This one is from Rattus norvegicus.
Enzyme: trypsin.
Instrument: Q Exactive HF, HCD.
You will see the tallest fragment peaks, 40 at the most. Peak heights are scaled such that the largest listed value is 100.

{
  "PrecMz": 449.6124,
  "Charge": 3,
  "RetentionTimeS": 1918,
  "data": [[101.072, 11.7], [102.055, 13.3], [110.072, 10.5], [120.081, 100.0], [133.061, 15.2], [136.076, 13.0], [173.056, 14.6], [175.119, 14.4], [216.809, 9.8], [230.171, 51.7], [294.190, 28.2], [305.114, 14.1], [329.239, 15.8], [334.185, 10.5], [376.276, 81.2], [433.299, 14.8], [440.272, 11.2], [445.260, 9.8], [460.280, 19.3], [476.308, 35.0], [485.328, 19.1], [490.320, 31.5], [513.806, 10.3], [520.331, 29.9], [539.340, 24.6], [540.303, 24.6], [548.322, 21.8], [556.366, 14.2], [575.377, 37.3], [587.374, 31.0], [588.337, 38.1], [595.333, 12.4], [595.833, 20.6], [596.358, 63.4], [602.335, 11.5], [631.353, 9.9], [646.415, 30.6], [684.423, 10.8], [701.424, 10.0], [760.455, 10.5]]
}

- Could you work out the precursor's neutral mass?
  The m/z less the proton mass (1.00728), all multiplied by 3, is 1345.815 Da.

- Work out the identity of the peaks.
  - y1 +K[TMT6plex], 376.28
- y2 +N, 490.32
- y3 +P, 587.37
- y3 2+, 294.19
- b1 +[TMT6plex]-V, 329.24
- b2 +F, 476.31
- b3 +V, 575.38
- b4 +A, 646.42
- b5 +N, 760.46
- immonium F, 120.08
- intact tag, 230.17

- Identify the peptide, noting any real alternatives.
  [TMT6plex]-VFVANPNK[TMT6plex] 0.99

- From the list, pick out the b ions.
  b1, b2, b3, b4 and b5.

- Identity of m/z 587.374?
  m/z 587.374 = y3; the last 3 residues (PNK), charge 1+.

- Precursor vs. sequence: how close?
  Theoretical m/z = 449.6114, thus error = +2.2 ppm.

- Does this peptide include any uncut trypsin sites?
  It has none.